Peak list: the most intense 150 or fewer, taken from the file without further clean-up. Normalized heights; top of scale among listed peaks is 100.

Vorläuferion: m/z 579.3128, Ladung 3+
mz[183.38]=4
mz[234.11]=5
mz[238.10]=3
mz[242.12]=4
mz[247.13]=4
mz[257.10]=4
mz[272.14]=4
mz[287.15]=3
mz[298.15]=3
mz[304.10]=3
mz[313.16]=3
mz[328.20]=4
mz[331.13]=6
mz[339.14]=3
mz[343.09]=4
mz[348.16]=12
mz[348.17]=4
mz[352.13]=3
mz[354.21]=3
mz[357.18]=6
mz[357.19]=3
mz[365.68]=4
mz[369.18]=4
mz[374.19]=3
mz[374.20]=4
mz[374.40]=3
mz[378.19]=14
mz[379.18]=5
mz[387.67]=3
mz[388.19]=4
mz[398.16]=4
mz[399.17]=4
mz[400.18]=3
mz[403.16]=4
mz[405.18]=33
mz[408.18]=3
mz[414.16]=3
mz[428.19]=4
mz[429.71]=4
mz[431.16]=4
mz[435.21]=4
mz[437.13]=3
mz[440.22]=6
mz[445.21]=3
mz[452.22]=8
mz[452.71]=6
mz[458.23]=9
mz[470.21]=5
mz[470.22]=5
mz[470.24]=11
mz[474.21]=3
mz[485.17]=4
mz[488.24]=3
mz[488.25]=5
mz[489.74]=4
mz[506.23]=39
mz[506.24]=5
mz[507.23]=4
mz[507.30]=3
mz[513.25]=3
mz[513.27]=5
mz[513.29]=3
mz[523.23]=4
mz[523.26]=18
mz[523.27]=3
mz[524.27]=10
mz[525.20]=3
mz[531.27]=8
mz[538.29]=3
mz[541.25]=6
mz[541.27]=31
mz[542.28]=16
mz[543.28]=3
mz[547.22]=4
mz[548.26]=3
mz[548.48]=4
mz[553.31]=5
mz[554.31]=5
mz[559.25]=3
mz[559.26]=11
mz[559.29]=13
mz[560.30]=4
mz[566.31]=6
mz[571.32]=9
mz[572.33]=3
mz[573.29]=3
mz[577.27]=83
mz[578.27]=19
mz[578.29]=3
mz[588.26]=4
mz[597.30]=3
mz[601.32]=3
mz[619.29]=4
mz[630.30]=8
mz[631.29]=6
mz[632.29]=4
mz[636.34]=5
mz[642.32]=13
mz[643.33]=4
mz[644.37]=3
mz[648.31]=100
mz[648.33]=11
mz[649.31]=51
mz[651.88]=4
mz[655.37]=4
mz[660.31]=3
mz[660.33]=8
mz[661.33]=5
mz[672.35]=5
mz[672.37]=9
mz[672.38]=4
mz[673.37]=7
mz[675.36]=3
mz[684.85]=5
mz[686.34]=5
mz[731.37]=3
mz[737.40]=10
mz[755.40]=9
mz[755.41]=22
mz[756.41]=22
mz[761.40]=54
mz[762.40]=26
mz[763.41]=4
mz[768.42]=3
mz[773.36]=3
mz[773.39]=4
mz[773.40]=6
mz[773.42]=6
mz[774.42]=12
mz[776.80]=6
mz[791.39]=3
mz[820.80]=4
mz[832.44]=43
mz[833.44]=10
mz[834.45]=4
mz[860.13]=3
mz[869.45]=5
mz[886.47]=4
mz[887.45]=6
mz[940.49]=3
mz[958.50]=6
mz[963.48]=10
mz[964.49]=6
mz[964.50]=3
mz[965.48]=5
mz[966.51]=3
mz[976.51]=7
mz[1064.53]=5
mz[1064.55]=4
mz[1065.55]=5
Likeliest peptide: TTLTAAITMALAATGNSK
Reliability: 0.99
Molecular formula: C73H130N20O26S
Calculated monoisotopic mass: 1734.9186 Da
Intensity explained: 46%
Cleavages seen: 12 of 17
Source protein: Elongation factor Tu, chloroplastic (tufA, P02991)
Protein positions: 26-43
Precursor neutral mass: 1734.917 Da
Identified fragments:
234.11 y2
348.16 y3
405.18 y4
506.23 y5
577.27 y6
648.31 y7
761.40 y8
832.44 y9
963.48 y10
1064.53 y11
660.33 y14++
559.29 b6
672.37 b7
773.40 b8
630.30 y7-H2O
470.24 b5-H2O
541.27 b6-H2O
755.41 b8-H2O
571.32 b12-H2O++
531.27 a6
560.30 b6 M+1
578.27 y6 M+1
762.40 y8 M+1
833.44 y9 M+1
964.49 y10 M+1

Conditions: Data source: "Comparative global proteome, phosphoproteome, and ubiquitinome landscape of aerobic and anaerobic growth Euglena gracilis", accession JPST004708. The sample is from Euglena gracilis. Sample conditions: strain: NIES-48; material: cells; treatment: aerobic; medium: nitrogen-free modified Cramer-Myers medium pH 3.5; extract: K-epsilon-GG ubiquitin remnant peptide enrichment; method: timsTOF HT, 60 min gradient, DDA. For digestion, trypsin was used. Fragment tolerance: 0.5 m/z.